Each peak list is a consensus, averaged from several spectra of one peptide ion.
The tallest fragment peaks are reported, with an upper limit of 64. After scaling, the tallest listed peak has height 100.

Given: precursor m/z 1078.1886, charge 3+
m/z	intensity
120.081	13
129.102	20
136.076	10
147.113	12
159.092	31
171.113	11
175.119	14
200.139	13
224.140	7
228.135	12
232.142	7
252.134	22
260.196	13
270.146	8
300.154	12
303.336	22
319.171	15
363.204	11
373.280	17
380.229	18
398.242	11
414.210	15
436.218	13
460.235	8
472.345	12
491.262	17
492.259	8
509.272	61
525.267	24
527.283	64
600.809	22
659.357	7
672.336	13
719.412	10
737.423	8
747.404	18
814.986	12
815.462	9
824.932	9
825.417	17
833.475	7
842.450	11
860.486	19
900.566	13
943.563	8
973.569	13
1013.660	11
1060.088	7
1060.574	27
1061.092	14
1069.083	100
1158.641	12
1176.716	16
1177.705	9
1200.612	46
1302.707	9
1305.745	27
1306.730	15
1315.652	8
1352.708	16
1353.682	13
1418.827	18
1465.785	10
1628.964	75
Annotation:
m/z 159.092: imm. W
m/z 175.119: y1
m/z 200.139: a2
m/z 228.135: b2
m/z 232.142: y2
m/z 319.171: y3
m/z 414.210: b3
m/z 460.235: b8-18^2
m/z 747.404: y7
m/z 860.486: y8
m/z 973.569: y9
m/z 1158.641: y11
m/z 1302.707: y13
Hits:
  NLWLN(+0.98)TGHGTLGWTM(+15.99)AC(+57.02)GSGQLLSDLLSGR (confidence 0.90)
PTMs: deamidation on N5, oxidation on M15 and carbamidomethylation on C17; Source protein: D-amino acid dehydrogenase (dadA, P0A6J5); Location: 372-401; Order not fixed by the main ion series: N1-L2, L4-C17, G18-S19, G20-Q21, S24-L27

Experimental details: This one is from Escherichia coli. Precursor fragmentation: HCD.